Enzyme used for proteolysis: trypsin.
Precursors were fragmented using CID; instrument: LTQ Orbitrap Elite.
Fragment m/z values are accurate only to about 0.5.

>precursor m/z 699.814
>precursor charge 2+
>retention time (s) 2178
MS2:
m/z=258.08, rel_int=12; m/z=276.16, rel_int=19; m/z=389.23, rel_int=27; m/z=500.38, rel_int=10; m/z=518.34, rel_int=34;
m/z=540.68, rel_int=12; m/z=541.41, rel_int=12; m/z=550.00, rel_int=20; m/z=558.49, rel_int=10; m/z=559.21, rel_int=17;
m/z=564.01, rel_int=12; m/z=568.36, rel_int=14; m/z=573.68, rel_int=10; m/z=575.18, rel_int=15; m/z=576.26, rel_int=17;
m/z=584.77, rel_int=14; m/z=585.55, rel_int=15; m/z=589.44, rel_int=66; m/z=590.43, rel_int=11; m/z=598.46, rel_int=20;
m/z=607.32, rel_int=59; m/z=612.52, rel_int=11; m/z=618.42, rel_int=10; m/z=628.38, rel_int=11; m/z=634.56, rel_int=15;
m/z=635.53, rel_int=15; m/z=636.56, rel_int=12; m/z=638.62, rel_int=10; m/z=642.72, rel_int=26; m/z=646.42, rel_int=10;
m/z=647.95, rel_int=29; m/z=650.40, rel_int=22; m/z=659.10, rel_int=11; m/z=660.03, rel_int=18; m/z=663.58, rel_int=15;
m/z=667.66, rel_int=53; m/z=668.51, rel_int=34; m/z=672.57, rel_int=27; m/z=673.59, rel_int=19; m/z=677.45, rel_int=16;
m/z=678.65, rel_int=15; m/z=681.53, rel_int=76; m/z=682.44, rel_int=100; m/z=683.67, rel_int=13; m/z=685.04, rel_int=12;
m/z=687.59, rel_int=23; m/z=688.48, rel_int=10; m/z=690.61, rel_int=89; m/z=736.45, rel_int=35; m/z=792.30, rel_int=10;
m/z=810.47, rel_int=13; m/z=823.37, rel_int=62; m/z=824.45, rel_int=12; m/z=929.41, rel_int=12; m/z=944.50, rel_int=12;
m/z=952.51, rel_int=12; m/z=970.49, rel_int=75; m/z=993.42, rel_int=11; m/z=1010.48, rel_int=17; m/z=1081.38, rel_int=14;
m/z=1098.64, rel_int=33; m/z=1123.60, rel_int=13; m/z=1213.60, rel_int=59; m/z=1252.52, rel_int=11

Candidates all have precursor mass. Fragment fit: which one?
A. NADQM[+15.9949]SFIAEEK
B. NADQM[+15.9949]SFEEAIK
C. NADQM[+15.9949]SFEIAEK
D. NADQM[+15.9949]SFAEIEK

Answer: D
Match counts for b and y ions: 15 for A, 13 for B, 15 for C and 18 for D.

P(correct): 99%
Ion assignments: [(276.16, "y2"), (389.23, "y3"), (518.34, "y4"), (550.00, "y9++"), (559.21, "b5-NH3"), (576.26, "b5"), (589.44, "y5"), (590.43, "y5 isotope"), (607.32, "y10++"), (690.61, "precursor-H2O++"), (736.45, "y6"), (792.30, "b7-H2O"), (810.47, "b7"), (823.37, "y7"), (824.45, "y7 isotope"), (952.51, "y8-H2O"), (970.49, "y8"), (993.42, "b9-NH3"), (1010.48, "b9"), (1098.64, "y9"), (1123.60, "b10"), (1213.60, "y10"), (1252.52, "b11")]